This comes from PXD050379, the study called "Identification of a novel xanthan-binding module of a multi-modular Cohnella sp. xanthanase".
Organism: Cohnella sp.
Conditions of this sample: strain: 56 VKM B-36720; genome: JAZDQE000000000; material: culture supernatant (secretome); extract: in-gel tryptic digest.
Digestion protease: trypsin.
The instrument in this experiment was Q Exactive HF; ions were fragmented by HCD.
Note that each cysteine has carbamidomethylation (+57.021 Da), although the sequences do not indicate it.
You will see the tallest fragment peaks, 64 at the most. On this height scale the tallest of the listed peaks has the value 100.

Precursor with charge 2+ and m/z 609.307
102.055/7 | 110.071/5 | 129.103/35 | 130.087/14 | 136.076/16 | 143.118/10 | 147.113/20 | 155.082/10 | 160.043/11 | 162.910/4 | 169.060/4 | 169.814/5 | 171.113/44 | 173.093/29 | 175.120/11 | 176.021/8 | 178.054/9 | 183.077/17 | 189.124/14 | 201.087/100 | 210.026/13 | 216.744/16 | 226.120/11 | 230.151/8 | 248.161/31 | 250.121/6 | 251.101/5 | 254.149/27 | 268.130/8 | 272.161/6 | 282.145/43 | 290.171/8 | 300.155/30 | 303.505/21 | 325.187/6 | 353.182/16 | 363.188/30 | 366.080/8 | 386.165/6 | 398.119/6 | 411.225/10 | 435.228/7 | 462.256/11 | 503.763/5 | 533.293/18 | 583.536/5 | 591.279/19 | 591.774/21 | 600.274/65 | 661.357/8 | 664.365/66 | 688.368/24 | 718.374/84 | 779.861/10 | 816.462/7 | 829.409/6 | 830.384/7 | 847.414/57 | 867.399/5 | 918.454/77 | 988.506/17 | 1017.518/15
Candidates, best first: {"EAVAEGQAVDTK": "almost certain, 99%"}
PTMs: none; Matched intensity: 60%; Cleavages seen: 10 of 11; Precursor neutral mass: 1216.599 Da
Fragment annotation: 102.055 -> a1; 129.103 -> y1-H2O; 130.087 -> y1-NH3; 143.118 -> internal AV-CO; 147.113 -> y1; 171.113 -> internal AV; 173.093 -> a2; 183.077 -> b2-H2O; 201.087 -> b2; 230.151 -> y2-H2O; 248.161 -> y2; 272.161 -> a3; 282.145 -> b3-H2O; 300.155 -> b3; 353.182 -> b4-H2O; 363.188 -> y3; 386.165 -> internal AEGQ; 462.256 -> y4; 533.293 -> y5; 661.357 -> y6; 718.374 -> y7; 829.409 -> y8-H2O; 830.384 -> y8-NH3; 847.414 -> y8; 918.454 -> y9; 1017.518 -> y10